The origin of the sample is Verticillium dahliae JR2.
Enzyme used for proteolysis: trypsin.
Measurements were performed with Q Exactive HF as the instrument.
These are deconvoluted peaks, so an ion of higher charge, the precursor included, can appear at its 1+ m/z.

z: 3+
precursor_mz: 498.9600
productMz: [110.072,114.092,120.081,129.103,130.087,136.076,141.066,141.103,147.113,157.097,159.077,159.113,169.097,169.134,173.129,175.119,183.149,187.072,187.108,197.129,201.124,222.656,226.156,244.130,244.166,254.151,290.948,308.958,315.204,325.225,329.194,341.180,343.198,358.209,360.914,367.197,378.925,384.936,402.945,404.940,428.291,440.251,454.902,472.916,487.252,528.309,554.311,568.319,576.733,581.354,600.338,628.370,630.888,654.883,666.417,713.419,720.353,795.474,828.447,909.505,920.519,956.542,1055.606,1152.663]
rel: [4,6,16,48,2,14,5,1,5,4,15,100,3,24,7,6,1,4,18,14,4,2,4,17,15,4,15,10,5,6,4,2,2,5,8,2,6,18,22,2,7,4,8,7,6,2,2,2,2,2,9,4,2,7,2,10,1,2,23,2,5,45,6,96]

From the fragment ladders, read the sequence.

Precursor at m/z 498.9600 and 3+, hence neutral mass 1493.858 Da.

y ladder, starting at 19.018 for water plus a proton, read from the C-terminus:
y1 147.113: +128.095 = K
y2 244.166: +97.053 = P
y3 358.209: +114.043 = N
y4 487.252: +129.043 = E
y5 600.338: +113.086 = L/I
y6 713.419: +113.081 = L/I
y7 828.447: +115.028 = D
y8 956.542: +128.095 = K
y9 1055.606: +99.064 = V
y10 1152.663: +97.057 = P
Gap from the last y ion to MH+: 342.20 = a gap of unknown composition

With a proton (1.007) as the starting point, the b ladder from the N-terminus reads:
b2 187.108: +186.101 = possibly S + V
b3 244.130: +57.022 = G
b4 343.198: +99.068 = V
b5 440.251: +97.053 = P

The steps fix [186.101 Da]GVPVKDLLENPK, where a mass stands for residues that they leave open. Each L may be isoleucine.

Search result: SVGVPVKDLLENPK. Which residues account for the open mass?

SV weighs 186.100, for the gap of 186.101.
Whole peptide: calculated 1493.845 Da, measured 1493.858.

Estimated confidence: 0.90
Explained peaks: y1+ 147.113, y2+ 244.166, y3+ 358.209, y4+ 487.252, y5+ 600.338, y6+ 713.419, y7+ 828.447, y8+ 956.542, y9+ 1055.606, y9++ 528.309, y10+ 1152.663, y12++ 654.883, b2+ 187.108, b3+ 244.130, b4+ 343.198, b5+ 440.251, y1-H2O+ 129.103, y1-NH3+ 130.087, y2-H2O+ 226.156, y3-NH3+ 341.180, y10-NH3++ 568.319, b2-H2O+ 169.097, a2+ 159.113, a4+ 315.204, int VG 157.097, int VP-CO 169.134, int VP 197.129, int GVP 254.151, int PVK 325.225, int PVKDLL 666.417